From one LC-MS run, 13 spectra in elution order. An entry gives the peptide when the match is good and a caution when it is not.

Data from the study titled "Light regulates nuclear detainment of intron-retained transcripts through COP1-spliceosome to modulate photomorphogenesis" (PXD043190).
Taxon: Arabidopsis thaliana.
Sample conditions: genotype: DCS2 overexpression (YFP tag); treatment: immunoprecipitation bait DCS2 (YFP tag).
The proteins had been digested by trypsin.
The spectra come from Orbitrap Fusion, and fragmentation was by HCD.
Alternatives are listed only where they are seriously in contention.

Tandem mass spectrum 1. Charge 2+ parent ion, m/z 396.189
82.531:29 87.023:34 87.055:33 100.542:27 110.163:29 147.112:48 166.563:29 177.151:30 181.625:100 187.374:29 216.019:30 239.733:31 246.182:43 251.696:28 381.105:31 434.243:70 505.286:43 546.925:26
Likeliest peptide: NGDAGMVK [high]
Fragment matches:
82.531 29 ?
87.023 34 ?
87.055 33 a(1)
100.542 27 ?
110.163 29 ?
147.112 48 y(1)
166.563 29 ?
177.151 30 ?
181.625 100 ?
187.374 29 ?
216.019 30 ?
239.733 31 ?
246.182 43 y(2)
251.696 28 ?
381.105 31 ?
434.243 70 y(4)
505.286 43 y(5)
546.925 26 ?

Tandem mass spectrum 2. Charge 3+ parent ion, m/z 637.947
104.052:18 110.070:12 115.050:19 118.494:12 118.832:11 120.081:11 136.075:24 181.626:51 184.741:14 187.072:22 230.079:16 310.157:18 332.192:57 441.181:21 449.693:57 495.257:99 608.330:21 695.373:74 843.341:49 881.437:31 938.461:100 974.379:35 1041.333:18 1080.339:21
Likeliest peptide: GGDFTHGNGMGGESIYGQK [high]
Fragment matches:
104.052 18 M immonium
110.070 12 H immonium
115.050 19 b(2)
118.494 12 ?
118.832 11 ?
120.081 11 F immonium
136.075 24 Y immonium
181.626 51 ?
184.741 14 ?
187.072 22 int(GE)
230.079 16 b(3)
310.157 18 ?
332.192 57 y(3)
441.181 21 ?
449.693 57 ?
495.257 99 y(4)
608.330 21 ?
695.373 74 y(6)
843.341 49 b(9)
881.437 31 y(8)
938.461 100 y(9)
974.379 35 b(10)
1041.333 18 ?
1080.339 21 ?

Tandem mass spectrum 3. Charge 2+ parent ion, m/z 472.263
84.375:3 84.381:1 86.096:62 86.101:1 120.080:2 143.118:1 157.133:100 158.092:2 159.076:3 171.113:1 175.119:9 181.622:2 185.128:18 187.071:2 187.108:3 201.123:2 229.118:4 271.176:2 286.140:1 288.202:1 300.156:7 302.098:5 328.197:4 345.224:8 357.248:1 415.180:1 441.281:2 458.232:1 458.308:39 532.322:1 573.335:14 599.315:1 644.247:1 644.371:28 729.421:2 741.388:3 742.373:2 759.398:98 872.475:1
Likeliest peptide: AIDADLGLR [high]
Fragment matches:
84.375 3 ?
84.381 1 ?
86.096 62 L/I immonium
86.101 1 ?
120.080 2 ?
143.118 1 int(LG-CO)
157.133 100 a(2)
158.092 2 y(1)-NH3
159.076 3 int(DA-CO)
171.113 1 int(LG)
175.119 9 y(1)
181.622 2 ?
185.128 18 b(2)
187.071 2 int(DA)
187.108 3 ?
201.123 2 int(ID-CO)
229.118 4 int(ID)
271.176 2 y(2)-NH3
286.140 1 int(DLG)
288.202 1 y(2)
300.156 7 b(3)
302.098 5 int(DAD)
328.197 4 y(3)-NH3
345.224 8 y(3)
357.248 1 ?
415.180 1 int(IDAD)
441.281 2 y(4)-NH3
458.232 1 ?
458.308 39 y(4)
532.322 1 ?
573.335 14 y(5)
599.315 1 ?
644.247 1 ?
644.371 28 y(6)
729.421 2 ?
741.388 3 y(7)-H2O
742.373 2 y(7)-NH3
759.398 98 y(7)
872.475 1 y(8)

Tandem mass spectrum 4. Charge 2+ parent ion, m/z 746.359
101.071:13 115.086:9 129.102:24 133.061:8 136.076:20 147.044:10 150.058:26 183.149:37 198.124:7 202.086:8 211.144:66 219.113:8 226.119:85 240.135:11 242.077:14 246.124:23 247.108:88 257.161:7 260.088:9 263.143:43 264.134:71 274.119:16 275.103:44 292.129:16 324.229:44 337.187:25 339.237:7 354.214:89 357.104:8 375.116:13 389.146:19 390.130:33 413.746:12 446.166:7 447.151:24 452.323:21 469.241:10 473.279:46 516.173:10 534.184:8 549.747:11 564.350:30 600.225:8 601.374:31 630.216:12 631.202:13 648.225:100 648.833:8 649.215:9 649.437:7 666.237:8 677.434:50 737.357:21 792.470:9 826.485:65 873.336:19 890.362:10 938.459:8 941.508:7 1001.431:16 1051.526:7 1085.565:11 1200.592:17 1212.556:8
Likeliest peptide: QYDGSDPQKPLLM [high]
Fragment matches:
101.071 13 a(1)
115.086 9 ?
129.102 24 ?
133.061 8 ?
136.076 20 Y immonium
147.044 10 ?
150.058 26 y(1)
183.149 37 int(PL-CO)
198.124 7 int(PQ-CO)
202.086 8 ?
211.144 66 int(PL)
219.113 8 ?
226.119 85 int(PQ)
240.135 11 ?
242.077 14 int(DGS-H2O)
246.124 23 ?
247.108 88 ?
257.161 7 int(QK)
260.088 9 int(DGS)
263.143 43 y(2)
264.134 71 a(2)
274.119 16 b(2)-H2O
275.103 44 b(2)-NH3
292.129 16 b(2)
324.229 44 int(PLL)
337.187 25 ?
339.237 7 int(KPL)
354.214 89 int(PQK)
357.104 8 ?
375.116 13 int(DGSD)
389.146 19 b(3)-H2O
390.130 33 b(3)-NH3
413.746 12 y(7)^2+
446.166 7 b(4)-H2O
447.151 24 b(4)-NH3
452.323 21 int(KPLL)
469.241 10 int(DPQK)
473.279 46 y(4)
516.173 10 ?
534.184 8 b(5)-NH3
549.747 11 b(10)-H2O^2+
564.350 30 int(PQKPL)
600.225 8 ?
601.374 31 y(5)
630.216 12 ?
631.202 13 ?
648.225 100 b(6)-H2O
648.833 8 ?
649.215 9 b(6)-NH3
649.437 7 ?
666.237 8 b(6)
677.434 50 int(PQKPLL)
737.357 21 precursor-H2O^2+
792.470 9 ?
826.485 65 y(7)
873.336 19 b(8)-H2O
890.362 10 ?
938.459 8 ?
941.508 7 y(8)
1001.431 16 b(9)-H2O
1051.526 7 ?
1085.565 11 y(10)
1200.592 17 y(11)
1212.556 8 b(11)-NH3

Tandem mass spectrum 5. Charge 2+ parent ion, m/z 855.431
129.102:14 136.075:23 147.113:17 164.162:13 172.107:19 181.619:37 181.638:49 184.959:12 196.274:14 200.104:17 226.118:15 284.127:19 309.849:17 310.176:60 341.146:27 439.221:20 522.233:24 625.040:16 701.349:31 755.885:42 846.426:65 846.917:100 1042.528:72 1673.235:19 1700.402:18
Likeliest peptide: QAGPADKPMIYVEYK [fairly high]
Fragment matches:
129.102 14 y(1)-H2O
136.075 23 Y immonium
147.113 17 y(1)
164.162 13 ?
172.107 19 a(2)
181.619 37 ?
181.638 49 ?
184.959 12 ?
196.274 14 ?
200.104 17 b(2)
226.118 15 int(AGP)
284.127 19 ?
309.849 17 ?
310.176 60 y(2)
341.146 27 int(GPAD)
439.221 20 y(3)
522.233 24 b(6)-H2O
625.040 16 ?
701.349 31 y(5)
755.885 42 y(13)^2+
846.426 65 precursor-H2O^2+
846.917 100 precursor-NH3^2+
1042.528 72 y(8)
1673.235 19 ?
1700.402 18 ?

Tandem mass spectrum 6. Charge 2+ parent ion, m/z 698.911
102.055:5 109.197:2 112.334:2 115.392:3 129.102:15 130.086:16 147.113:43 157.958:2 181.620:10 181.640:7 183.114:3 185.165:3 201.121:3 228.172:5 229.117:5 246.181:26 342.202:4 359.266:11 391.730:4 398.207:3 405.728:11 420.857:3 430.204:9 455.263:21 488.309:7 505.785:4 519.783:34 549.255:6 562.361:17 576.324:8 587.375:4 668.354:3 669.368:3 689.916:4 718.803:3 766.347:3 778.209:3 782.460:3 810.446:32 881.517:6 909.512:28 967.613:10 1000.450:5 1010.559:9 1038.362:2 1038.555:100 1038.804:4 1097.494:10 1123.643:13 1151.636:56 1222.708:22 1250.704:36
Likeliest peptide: SADRPGLLVELVK [high]
Fragment matches:
102.055 5 E immonium
109.197 2 ?
112.334 2 ?
115.392 3 ?
129.102 15 y(1)-H2O
130.086 16 y(1)-NH3
147.113 43 y(1)
157.958 2 ?
181.620 10 ?
181.640 7 ?
183.114 3 ?
185.165 3 ?
201.121 3 ?
228.172 5 y(2)-H2O
229.117 5 int(VE)
246.181 26 y(2)
342.202 4 int(LVE)
359.266 11 y(3)
391.730 4 ?
398.207 3 ?
405.728 11 b(8)^2+
420.857 3 ?
430.204 9 b(4)
455.263 21 b(9)^2+
488.309 7 y(4)
505.785 4 ?
519.783 34 b(10)^2+
549.255 6 ?
562.361 17 y(10)^2+
576.324 8 b(11)^2+
587.375 4 y(5)
668.354 3 ?
669.368 3 ?
689.916 4 ?
718.803 3 ?
766.347 3 ?
778.209 3 ?
782.460 3 ?
810.446 32 b(8)
881.517 6 a(9)
909.512 28 b(9)
967.613 10 y(9)
1000.450 5 ?
1010.559 9 a(10)
1038.362 2 ?
1038.555 100 b(10)
1038.804 4 ?
1097.494 10 ?
1123.643 13 a(11)
1151.636 56 b(11)
1222.708 22 a(12)
1250.704 36 b(12)

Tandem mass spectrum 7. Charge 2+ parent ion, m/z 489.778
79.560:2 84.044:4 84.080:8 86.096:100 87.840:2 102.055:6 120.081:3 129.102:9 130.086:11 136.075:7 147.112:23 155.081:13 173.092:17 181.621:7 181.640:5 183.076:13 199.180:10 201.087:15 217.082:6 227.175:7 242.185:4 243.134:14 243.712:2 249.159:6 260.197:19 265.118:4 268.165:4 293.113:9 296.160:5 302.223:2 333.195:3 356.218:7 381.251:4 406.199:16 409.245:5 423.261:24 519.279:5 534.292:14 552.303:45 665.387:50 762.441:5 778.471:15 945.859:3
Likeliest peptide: EALLEYLK [high]
Fragment matches:
79.560 2 ?
84.044 4 E-H2O immonium
84.080 8 K-NH3 immonium
86.096 100 L/I immonium
87.840 2 ?
102.055 6 a(1)
120.081 3 ?
129.102 9 y(1)-H2O
130.086 11 y(1)-NH3
136.075 7 Y immonium
147.112 23 y(1)
155.081 13 ?
173.092 17 a(2)
181.621 7 ?
181.640 5 ?
183.076 13 b(2)-H2O
199.180 10 int(LL-CO)
201.087 15 b(2)
217.082 6 ?
227.175 7 int(LL)
242.185 4 y(2)-H2O
243.134 14 int(LE)
243.712 2 ?
249.159 6 ?
260.197 19 y(2)
265.118 4 int(EY-CO)
268.165 4 ?
293.113 9 int(EY)
296.160 5 b(3)-H2O
302.223 2 ?
333.195 3 y(5)^2+
356.218 7 int(LLE)
381.251 4 ?
406.199 16 int(LEY)
409.245 5 b(4)-H2O
423.261 24 y(3)
519.279 5 int(LLEY)
534.292 14 y(4)-H2O
552.303 45 y(4)
665.387 50 y(5)
762.441 5 ?
778.471 15 y(6)
945.859 3 ?

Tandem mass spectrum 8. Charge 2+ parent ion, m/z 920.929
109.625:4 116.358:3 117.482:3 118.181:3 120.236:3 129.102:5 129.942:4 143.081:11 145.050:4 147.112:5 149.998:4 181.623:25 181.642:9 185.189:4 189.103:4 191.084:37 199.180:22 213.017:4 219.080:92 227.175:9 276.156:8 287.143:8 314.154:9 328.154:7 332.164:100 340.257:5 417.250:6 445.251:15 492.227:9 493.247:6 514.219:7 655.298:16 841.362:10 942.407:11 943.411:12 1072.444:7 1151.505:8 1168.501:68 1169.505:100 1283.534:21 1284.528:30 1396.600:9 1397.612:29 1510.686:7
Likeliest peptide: SMLILDPETGEYSEEK [high]
Fragment matches:
109.625 4 ?
116.358 3 ?
117.482 3 ?
118.181 3 ?
120.236 3 ?
129.102 5 y(1)-H2O
129.942 4 ?
143.081 11 ?
145.050 4 ?
147.112 5 y(1)
149.998 4 ?
181.623 25 ?
181.642 9 ?
185.189 4 ?
189.103 4 ?
191.084 37 a(2)
199.180 22 int(LI-CO)
213.017 4 ?
219.080 92 b(2)
227.175 9 int(LI)
276.156 8 y(2)
287.143 8 ?
314.154 9 b(3)-H2O
328.154 7 ?
332.164 100 b(3)
340.257 5 int(LIL)
417.250 6 a(4)
445.251 15 b(4)
492.227 9 y(4)
493.247 6 ?
514.219 7 int(PETGE)
655.298 16 y(5)
841.362 10 y(7)
942.407 11 y(8)
943.411 12 y(8) isotope
1072.444 7 ?
1151.505 8 ?
1168.501 68 y(10)
1169.505 100 ?
1283.534 21 y(11)
1284.528 30 y(11) isotope
1396.600 9 y(12)
1397.612 29 ?
1510.686 7 ?

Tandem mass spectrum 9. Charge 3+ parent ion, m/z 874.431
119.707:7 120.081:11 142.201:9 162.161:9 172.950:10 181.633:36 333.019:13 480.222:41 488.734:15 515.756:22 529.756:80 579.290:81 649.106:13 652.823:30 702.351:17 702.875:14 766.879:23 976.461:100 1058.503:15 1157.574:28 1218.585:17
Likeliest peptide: AHAQDHLGEVVFVELPEDNTSVSK [fairly high]
Fragment matches:
119.707 7 ?
120.081 11 F immonium
142.201 9 ?
162.161 9 ?
172.950 10 ?
181.633 36 ?
333.019 13 ?
480.222 41 b(9)^2+
488.734 15 y(9)^2+
515.756 22 ?
529.756 80 b(10)^2+
579.290 81 b(11)^2+
649.106 13 ?
652.823 30 b(12)^2+
702.351 17 b(13)^2+
702.875 14 ?
766.879 23 b(14)^2+
976.461 100 y(9)
1058.503 15 b(10)
1157.574 28 b(11)
1218.585 17 y(11)

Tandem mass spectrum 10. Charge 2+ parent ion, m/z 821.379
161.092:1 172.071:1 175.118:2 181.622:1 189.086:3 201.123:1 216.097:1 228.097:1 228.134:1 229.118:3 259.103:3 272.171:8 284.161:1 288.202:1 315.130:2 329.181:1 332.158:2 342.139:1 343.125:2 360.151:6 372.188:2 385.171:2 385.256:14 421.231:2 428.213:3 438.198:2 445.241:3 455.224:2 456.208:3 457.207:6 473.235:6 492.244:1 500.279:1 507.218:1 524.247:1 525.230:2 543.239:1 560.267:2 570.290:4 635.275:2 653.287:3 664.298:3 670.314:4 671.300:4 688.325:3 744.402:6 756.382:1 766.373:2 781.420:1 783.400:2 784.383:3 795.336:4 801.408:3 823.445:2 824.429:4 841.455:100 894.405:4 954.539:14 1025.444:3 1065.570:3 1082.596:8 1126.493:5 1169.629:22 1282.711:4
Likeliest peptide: IDSSLTMVMGDDMVK [fairly high]
Fragment matches:
161.092 1 ?
172.071 1 ?
175.118 2 ?
181.622 1 ?
189.086 3 ?
201.123 1 a(2)
216.097 1 ?
228.097 1 ?
228.134 1 ?
229.118 3 b(2)
259.103 3 ?
272.171 8 ?
284.161 1 ?
288.202 1 ?
315.130 2 ?
329.181 1 ?
332.158 2 ?
342.139 1 ?
343.125 2 ?
360.151 6 ?
372.188 2 ?
385.171 2 b(4)-H2O
385.256 14 ?
421.231 2 ?
428.213 3 ?
438.198 2 ?
445.241 3 ?
455.224 2 ?
456.208 3 ?
457.207 6 ?
473.235 6 ?
492.244 1 y(4)
500.279 1 ?
507.218 1 ?
524.247 1 ?
525.230 2 ?
543.239 1 ?
560.267 2 ?
570.290 4 ?
635.275 2 ?
653.287 3 ?
664.298 3 y(6)
670.314 4 ?
671.300 4 ?
688.325 3 ?
744.402 6 ?
756.382 1 ?
766.373 2 ?
781.420 1 ?
783.400 2 ?
784.383 3 ?
795.336 4 y(7)
801.408 3 ?
823.445 2 ?
824.429 4 ?
841.455 100 ?
894.405 4 y(8)
954.539 14 ?
1025.444 3 y(9)
1065.570 3 ?
1082.596 8 ?
1126.493 5 y(10)
1169.629 22 ?
1282.711 4 ?

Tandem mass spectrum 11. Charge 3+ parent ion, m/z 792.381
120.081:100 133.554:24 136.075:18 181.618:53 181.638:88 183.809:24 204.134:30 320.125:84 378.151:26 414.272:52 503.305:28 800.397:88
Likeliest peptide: DGFLQTNPSTSPEHMFTAPIGK [low]
Fragment matches:
120.081 100 F immonium
133.554 24 ?
136.075 18 ?
181.618 53 ?
181.638 88 ?
183.809 24 ?
204.134 30 y(2)
320.125 84 b(3)
378.151 26 ?
414.272 52 y(4)
503.305 28 ?
800.397 88 y(15)^2+

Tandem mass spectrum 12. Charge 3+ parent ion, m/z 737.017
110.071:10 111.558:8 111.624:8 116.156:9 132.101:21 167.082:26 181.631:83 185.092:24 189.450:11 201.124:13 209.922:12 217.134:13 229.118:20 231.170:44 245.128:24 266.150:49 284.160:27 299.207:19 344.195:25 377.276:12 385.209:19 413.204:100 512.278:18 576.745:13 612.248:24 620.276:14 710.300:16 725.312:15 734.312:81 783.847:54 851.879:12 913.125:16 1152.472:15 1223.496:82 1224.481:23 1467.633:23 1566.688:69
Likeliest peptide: TSDADNPADHQAPFVPSVEVL [fairly high]
Fragment matches:
110.071 10 H immonium
111.558 8 ?
111.624 8 ?
116.156 9 ?
132.101 21 y(1)
167.082 26 int(PS-H2O)
181.631 83 ?
185.092 24 int(PS)
189.450 11 ?
201.124 13 int(VE-CO)
209.922 12 ?
217.134 13 int(PF-CO)
229.118 20 int(VE)
231.170 44 y(2)
245.128 24 int(PF)
266.150 49 int(VPS-H2O)
284.160 27 int(VPS)
299.207 19 ?
344.195 25 int(PFV)
377.276 12 ?
385.209 19 ?
413.204 100 int(PSVE)
512.278 18 ?
576.745 13 ?
612.248 24 b(12)^2+
620.276 14 int(PADHQA)
710.300 16 ?
725.312 15 b(14)-H2O^2+
734.312 81 b(14)^2+
783.847 54 b(15)^2+
851.879 12 ?
913.125 16 ?
1152.472 15 b(11)
1223.496 82 b(12)
1224.481 23 ?
1467.633 23 b(14)
1566.688 69 b(15)

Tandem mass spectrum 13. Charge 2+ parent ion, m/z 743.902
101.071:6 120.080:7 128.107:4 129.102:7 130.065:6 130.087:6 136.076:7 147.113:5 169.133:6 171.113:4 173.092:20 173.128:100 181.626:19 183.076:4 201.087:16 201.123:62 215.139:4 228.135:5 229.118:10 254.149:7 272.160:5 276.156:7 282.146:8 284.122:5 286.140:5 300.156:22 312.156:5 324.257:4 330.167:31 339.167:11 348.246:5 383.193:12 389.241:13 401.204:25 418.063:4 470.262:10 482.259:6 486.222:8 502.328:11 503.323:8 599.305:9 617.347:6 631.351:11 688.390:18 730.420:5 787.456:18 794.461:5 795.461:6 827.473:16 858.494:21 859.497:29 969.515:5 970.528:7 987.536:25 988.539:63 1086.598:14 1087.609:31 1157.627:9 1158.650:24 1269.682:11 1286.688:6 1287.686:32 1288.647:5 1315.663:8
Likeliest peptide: TVEAVEAVADILEK [high]
Fragment matches:
101.071 6 ?
120.080 7 ?
128.107 4 ?
129.102 7 y(1)-H2O
130.065 6 ?
130.087 6 y(1)-NH3
136.076 7 ?
147.113 5 y(1)
169.133 6 ?
171.113 4 int(AV)
173.092 20 int(EA-CO)
173.128 100 a(2)
181.626 19 ?
183.076 4 int(EA-H2O)
201.087 16 int(EA)
201.123 62 b(2)
215.139 4 ?
228.135 5 ?
229.118 10 int(VE)
254.149 7 ?
272.160 5 ?
276.156 7 y(2)
282.146 8 int(VEA-H2O)
284.122 5 ?
286.140 5 int(VAD)
300.156 22 int(VEA)
312.156 5 b(3)-H2O
324.257 4 ?
330.167 31 b(3)
339.167 11 ?
348.246 5 ?
383.193 12 b(4)-H2O
389.241 13 y(3)
401.204 25 b(4)
418.063 4 ?
470.262 10 ?
482.259 6 b(5)-H2O
486.222 8 ?
502.328 11 y(4)
503.323 8 ?
599.305 9 ?
617.347 6 y(5)
631.351 11 ?
688.390 18 y(6)
730.420 5 ?
787.456 18 y(7)
794.461 5 ?
795.461 6 ?
827.473 16 ?
858.494 21 y(8)
859.497 29 ?
969.515 5 ?
970.528 7 ?
987.536 25 y(9)
988.539 63 ?
1086.598 14 y(10)
1087.609 31 ?
1157.627 9 ?
1158.650 24 ?
1269.682 11 ?
1286.688 6 y(12)
1287.686 32 ?
1288.647 5 ?
1315.663 8 ?